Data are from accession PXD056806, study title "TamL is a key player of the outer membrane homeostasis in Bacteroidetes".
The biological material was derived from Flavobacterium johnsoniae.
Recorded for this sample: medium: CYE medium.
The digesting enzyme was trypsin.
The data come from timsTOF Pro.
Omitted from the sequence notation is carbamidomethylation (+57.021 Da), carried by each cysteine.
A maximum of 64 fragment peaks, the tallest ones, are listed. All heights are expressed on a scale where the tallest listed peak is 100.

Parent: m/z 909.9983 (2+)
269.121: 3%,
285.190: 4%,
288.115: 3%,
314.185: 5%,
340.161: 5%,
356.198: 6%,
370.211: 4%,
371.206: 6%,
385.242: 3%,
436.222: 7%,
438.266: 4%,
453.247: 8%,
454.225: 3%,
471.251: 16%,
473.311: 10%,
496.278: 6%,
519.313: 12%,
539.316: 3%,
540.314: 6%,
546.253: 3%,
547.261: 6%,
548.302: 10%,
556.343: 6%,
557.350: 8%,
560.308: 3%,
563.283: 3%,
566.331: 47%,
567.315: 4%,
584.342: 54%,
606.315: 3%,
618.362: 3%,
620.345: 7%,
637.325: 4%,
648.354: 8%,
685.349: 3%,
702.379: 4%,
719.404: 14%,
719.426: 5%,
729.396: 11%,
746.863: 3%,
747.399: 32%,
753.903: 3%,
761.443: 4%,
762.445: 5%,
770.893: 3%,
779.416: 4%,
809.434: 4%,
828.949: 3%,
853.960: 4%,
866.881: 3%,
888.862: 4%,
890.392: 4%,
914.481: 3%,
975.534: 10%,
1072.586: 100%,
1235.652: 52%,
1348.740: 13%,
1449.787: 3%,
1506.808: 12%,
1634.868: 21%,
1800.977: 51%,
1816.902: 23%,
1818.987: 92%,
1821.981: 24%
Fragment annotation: 519.31 is y5; 648.35 is y6; 761.44 is y7; 975.53 is y9; 1072.59 is y10; 1235.65 is y11; 1348.74 is y12; 1449.79 is y13; 1506.81 is y14; 753.90 is y14(2+); 1634.87 is y15; 370.21 is b4; 471.25 is b5; 584.34 is b6; 747.40 is b7; 809.43 is y15-NH3(2+); 453.25 is b5-H2O; 454.23 is b5-NH3; 566.33 is b6-H2O; 567.32 is b6-NH3; 729.40 is b7-H2O; 285.19 is a3; 556.34 is a6; 719.40 is a7; 1818.99 is precursor
Top candidate: LAQGTIYPDVIESVSVK
Chance of being right: 99%
Modified residues: none
Elemental formula: C82H135N19O27
Precursor error: +2.5 ppm
Backbone bonds with an ion: 10 of 16
Source protein: GMP synthase [glutamine-hydrolyzing] (guaA, A5FHB4)
Position in protein: 317-333
Precursor neutral mass: 1817.982 Da
Cleavage: one end was not made by the enzyme
Residues the ladder does not order: L1-A2, D9-V10, S13-K17